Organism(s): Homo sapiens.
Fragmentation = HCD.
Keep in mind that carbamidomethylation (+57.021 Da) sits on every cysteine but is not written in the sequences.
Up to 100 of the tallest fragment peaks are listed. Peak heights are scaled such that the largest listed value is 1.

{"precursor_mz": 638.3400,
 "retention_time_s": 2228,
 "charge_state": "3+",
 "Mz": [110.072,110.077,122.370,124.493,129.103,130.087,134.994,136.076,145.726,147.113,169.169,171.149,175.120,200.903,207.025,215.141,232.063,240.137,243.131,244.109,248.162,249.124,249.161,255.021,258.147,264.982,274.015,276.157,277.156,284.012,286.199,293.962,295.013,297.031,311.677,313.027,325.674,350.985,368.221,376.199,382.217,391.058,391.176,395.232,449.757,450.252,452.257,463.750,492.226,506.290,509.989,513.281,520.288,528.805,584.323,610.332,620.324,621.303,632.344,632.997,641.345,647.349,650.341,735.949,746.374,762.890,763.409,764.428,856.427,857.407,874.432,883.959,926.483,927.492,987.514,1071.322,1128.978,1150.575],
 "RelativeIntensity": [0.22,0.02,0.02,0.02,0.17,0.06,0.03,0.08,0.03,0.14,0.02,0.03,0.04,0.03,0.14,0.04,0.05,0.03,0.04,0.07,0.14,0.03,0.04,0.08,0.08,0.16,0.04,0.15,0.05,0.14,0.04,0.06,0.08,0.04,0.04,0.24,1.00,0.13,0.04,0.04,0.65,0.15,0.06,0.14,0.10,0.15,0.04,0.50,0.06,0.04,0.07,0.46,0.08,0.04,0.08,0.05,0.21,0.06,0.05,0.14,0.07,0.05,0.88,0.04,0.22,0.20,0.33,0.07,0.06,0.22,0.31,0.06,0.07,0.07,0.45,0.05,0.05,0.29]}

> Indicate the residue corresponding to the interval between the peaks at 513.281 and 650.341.
Observed difference: 137.060. Matching residue: histidine (H). Residue mass: 137.059.

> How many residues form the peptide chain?
Peptide length = 15 residues.

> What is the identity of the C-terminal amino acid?
Lysine, symbol K.

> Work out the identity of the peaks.
147.113 y1 +K; 276.157 y2 +E; 746.374 y6; 874.432 y7 +Q; 987.514 y8 +L; 1150.575 y9 +Y; 632.344 y10^2 +L; 513.281 b4; 650.341 b5 +H; 325.674 b5^2; 382.217 b6^2 +L; 926.483 b7 +Y; 463.750 b7^2; 520.288 b8^2 +L; 584.323 b9^2 +Q; 641.345 b10^2 +N; 762.890 b12^2 +NE; 883.959 b14^2 +IE; 129.103 y1-H2O; 130.087 y1-NH3; 258.147 y2-H2O; 856.427 y7-H2O; 857.407 y7-NH3; 249.161 int LY-CO; 277.156 int LY; 110.072 imm(H); 136.076 imm(Y); 927.492 b7+i

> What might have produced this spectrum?
RNLEHLYLQNNEIEK 0.99

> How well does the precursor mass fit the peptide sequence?
Taking 638.3340 as the calculated m/z, the error equals +9.3 ppm.